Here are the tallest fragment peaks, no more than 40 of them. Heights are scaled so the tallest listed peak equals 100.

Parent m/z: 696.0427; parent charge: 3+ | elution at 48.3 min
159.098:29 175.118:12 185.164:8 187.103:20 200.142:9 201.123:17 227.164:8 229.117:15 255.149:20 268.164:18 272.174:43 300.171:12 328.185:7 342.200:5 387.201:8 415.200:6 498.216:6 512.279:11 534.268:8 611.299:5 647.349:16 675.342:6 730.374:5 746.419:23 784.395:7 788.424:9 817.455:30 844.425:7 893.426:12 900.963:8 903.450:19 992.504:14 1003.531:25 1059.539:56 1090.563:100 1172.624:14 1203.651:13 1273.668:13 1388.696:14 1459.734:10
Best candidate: VSVIDLADTIGVDLYHVEK
ID confidence: firm
Other possibilities: none
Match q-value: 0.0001
Neutral mass: 2085.106 Da
Residues the ladder does not order: V1-V3, D5-L6, G11-V12, H16-K19
Fragment matches: {"512.28": "y4", "675.34": "y5", "788.42": "y6", "903.45": "y7", "1059.54": "y9", "1172.62": "y10", "1273.67": "y11", "1388.70": "y12", "1459.73": "y13", "730.37": "y13++", "844.43": "y15++", "900.96": "y16++", "268.16": "b3-H2O", "328.19": "int(VID)", "342.20": "int(IDL)"}

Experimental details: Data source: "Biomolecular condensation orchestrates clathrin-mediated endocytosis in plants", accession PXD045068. The sample originates from Arabidopsis thaliana. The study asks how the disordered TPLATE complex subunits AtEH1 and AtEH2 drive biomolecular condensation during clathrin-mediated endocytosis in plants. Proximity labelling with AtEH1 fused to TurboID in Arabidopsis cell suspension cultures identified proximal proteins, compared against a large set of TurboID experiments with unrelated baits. Experimental condition: strain: PSB-D; material: cell suspension culture. The digesting enzyme was trypsin. The peptides were measured on Q Exactive.